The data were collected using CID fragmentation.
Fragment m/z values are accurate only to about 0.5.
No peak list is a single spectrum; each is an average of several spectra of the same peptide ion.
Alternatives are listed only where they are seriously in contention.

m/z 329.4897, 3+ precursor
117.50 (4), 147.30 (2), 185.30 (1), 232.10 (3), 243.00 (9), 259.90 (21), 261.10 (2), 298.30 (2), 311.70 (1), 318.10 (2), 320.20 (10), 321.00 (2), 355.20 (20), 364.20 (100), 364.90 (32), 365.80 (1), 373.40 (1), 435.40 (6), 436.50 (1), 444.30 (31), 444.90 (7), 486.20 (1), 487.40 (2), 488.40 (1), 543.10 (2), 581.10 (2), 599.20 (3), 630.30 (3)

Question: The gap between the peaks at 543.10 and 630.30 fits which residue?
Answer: The separation is 87.20, consistent with serine (S) at residue mass 87.03.

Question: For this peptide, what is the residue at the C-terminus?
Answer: Lysine (K).

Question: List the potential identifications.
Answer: VC(cam)PSGAMHK [confident, 99%]

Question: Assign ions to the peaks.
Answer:
y1	147.30
a2	232.10
b2	259.90
y7-H2O++	355.20
y7++	364.20
y8-H2O++	435.40
y8++ or b4	444.30
y4	486.20
y5	543.10
y6	630.30

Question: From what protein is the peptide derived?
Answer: Probable anaerobic dimethyl sulfoxide reductase chain YnfG (ynfG, P0AAJ1), residues 78 to 86; it is shared, with other genes numbering 1.